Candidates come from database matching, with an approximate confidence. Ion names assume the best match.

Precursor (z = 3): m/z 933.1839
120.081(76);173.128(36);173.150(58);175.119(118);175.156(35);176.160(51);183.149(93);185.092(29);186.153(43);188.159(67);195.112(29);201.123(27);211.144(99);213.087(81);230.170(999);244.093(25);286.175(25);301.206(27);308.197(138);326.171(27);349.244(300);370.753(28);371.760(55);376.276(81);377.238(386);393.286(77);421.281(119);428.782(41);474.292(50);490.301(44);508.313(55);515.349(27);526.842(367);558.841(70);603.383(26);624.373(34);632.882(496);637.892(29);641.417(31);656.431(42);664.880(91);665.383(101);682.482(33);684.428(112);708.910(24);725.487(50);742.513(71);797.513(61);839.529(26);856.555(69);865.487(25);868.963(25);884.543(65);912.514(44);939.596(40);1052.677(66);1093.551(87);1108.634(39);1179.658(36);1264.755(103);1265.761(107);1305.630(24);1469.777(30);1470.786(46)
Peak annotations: 175.119: y1 +R, 742.513: y4 +PIK(tmt), 371.760: y4++, 856.555: y5 +N, 428.782: y5++, 558.841: y7++ +LM(ox), 664.880: y9++ +PD, 377.238: b1 +(tmt)-F, 474.292: b2 +P, 684.428: b4 +PL, 797.513: b5 +I, 884.543: b6 +S, 1469.777: b11, 515.349: y2-NH3, 725.487: y4-NH3, 839.529: y5-NH3, 939.596: y6-CH4SO, 1052.677: y7-CH4SO, 526.842: y7-CH4SO++, 1264.755: y9-CH4SO, 632.882: y9-CH4SO++, 349.244: a1, 656.431: a4, 308.197: PPL internal, 326.171: PDL internal, 421.281: PPLI internal, 508.313: PPLIS internal, 120.081: F immonium, 230.170: intact tag, 665.383: y9++ iso1, 1265.761: y9-CH4SO iso1, 1470.786: b11 iso1
Ranked matches:
  (tmt)-FPPLISINENDPDLM(ox)NPIK(tmt)R	very strong, 99%
Elemental formula: C120[13C]8H207N29[15N]2O36S | Calculated mass: 2796.5250 Da | Mass error: +1.7 ppm | Matched intensity: 76% | Bonds covered: 10 of 19 | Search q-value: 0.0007 | Order taken from the database: P3-L4, I7-D11, P12-D13, L14-M15, P17-K19

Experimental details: organism=Mus musculus. Enzyme used for proteolysis: trypsin. These are HCD spectra acquired on Q Exactive.